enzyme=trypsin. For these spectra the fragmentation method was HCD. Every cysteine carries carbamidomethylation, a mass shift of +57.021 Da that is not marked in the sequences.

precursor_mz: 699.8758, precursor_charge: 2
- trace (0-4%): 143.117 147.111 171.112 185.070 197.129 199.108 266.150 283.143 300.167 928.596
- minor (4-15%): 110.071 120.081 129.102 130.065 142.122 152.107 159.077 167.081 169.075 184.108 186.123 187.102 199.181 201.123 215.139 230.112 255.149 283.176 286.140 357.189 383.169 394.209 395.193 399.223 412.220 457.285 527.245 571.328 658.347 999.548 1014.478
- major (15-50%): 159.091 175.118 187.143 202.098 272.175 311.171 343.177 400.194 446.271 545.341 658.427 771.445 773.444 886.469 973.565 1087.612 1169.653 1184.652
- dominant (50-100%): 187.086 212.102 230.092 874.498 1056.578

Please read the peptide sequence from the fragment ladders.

Given a precursor m/z of 699.8758 and a charge of 2+, the neutral mass equals 1397.737 Da.

In the y series, reading runs from the C-terminus and begins at water plus a proton (19.018):
y1 175.118: +156.100 = R
y2 272.175: +97.057 = P
y4 457.285: +185.110 = a gap (could be G + K, in either order)
y5 571.328: +114.043 = N
y7 771.445: +200.117 = a gap (could be L/I + S, or T + V, in either order)
y8 886.469: +115.024 = D
y9 999.548: +113.079 = L/I
y10 1056.578: +57.030 = G
y11 1169.653: +113.075 = L/I
Difference between MH+ and the last y ion: 229.09 = a gap (could be Q + T, in either order)

b-ion ladder, read starting at the N-terminus, from a single proton (1.007):
b(n) 230.092: +229.085 = a gap (could be D + N, in either order)
b(n) 343.177: +113.085 = L/I
b(n) 400.194: +57.017 = G

Reading, N- to C-terminus: <gap 229.085>LGLD<gap 200.117>N<gap 185.110>PR (unresolved stretches are given as masses). L is written for L/I.

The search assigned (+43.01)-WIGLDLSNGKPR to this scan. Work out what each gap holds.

The gap of 229.085 is (+43.01)-W, calculated 229.085.
The gap of 200.117 is LS, calculated 200.116.
The gap of 185.110 is GK, calculated 185.116.
Whole peptide: calculated 1397.742 Da, measured 1397.737.

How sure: 99%
Labelled peaks: 159.091 immonium W, 175.118 y1, 202.098 a1, 230.092 b1, 255.149 y2-NH3, 272.175 y2, 283.176 internal-GKP, 286.140 internal-GLD, 300.167 internal-NGK, 343.177 b2, 399.223 internal-IGLD, 400.194 b3, 457.285 y4, 571.328 y5, 771.445 y7, 886.469 y8, 999.548 y9, 1056.578 y10, 1169.653 y11